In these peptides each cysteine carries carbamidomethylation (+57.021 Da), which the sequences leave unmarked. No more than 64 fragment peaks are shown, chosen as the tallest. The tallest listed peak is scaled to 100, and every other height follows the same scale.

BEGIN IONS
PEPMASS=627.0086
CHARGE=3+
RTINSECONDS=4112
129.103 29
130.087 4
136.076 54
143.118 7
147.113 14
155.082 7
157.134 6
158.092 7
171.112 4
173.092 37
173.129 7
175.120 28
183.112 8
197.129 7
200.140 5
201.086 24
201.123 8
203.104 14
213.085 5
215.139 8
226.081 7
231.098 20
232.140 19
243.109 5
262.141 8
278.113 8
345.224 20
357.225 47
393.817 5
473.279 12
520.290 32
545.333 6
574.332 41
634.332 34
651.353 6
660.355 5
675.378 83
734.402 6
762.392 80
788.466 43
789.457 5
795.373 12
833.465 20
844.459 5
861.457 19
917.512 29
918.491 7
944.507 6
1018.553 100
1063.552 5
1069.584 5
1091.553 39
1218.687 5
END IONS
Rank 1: RSIYNQVTEITTQLGR
Posterior probability: 0.99
Runners-up: -
PTMs: none
Matched intensity: 80%
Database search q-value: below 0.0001
Source protein: Chromosomal replication initiator protein DnaA (dnaA, A0ACD4B6B5)
Location: 447-462
Peak assignments:
  175.120 y1
  232.140 y2
  345.224 y3
  473.279 y4
  574.332 y5
  675.378 y6
  788.466 y7
  917.512 y8
  1018.553 y9
  357.225 b3
  520.290 b4
  634.332 b5
  762.392 b6
  861.457 b7
  1091.553 b9
  158.092 y1-NH3
  944.507 b8-H2O
  833.465 a7
  1063.552 a9
  143.118 internal LG-CO
  171.112 internal LG
  173.129 internal SI-CO
  183.112 internal SI-H2O
  197.129 internal IT-H2O
  201.123 internal SI
  203.104 internal TT
  213.085 internal TE-H2O
  215.139 internal IT
  231.098 internal TE
  243.109 internal NQ
  278.113 internal YN
  136.076 immonium Y

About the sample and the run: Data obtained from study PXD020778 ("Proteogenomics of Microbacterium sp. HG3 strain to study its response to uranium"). The sample was prepared from Microbacterium sp. Sample conditions: strain: HG3. Proteolysis was carried out with trypsin. Instrument = Q Exactive HF.